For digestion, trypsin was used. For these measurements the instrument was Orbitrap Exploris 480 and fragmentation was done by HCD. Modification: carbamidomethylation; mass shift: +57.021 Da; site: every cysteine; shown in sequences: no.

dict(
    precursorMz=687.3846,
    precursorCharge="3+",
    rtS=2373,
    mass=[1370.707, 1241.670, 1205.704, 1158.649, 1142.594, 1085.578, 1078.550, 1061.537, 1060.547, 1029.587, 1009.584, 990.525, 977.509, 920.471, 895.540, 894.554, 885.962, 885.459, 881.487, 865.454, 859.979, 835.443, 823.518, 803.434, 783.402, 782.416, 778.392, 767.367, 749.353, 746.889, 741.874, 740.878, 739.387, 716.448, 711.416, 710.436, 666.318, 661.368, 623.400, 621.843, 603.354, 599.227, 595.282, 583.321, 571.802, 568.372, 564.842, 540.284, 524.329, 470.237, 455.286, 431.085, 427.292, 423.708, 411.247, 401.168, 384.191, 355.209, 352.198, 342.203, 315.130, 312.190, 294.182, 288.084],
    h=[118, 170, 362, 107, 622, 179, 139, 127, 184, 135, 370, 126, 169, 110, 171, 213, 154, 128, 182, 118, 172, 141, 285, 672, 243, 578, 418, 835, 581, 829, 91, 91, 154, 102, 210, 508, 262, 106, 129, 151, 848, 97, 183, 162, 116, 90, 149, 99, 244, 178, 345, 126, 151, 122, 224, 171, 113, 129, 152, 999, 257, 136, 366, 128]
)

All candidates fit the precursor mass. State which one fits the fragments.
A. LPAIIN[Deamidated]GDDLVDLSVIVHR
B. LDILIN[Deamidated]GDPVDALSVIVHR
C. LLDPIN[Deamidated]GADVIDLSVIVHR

Answer: B, LDILIN[Deamidated]GDPVDALSVIVHR. Matched b and y ions: 5 for A, 15 for B and 7 for C.

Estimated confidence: strong, 85%
Ion assignments: internal N[Deamidated]GD (288.084), b(3) (342.203), internal IN[Deamidated]GD (401.168), y(3) (411.247), a(4) (427.292), b(4) (455.286), y(4) (524.329), b(5) (568.372), y(11)^2 (603.354), y(5) (623.400), y(6) (710.436), y(14)^2 (746.889), y(15)^2 (803.434), y(7) (823.518), y(16)^2 (859.979), y(8) (894.554), y(9) (1009.584), y(11) (1205.704)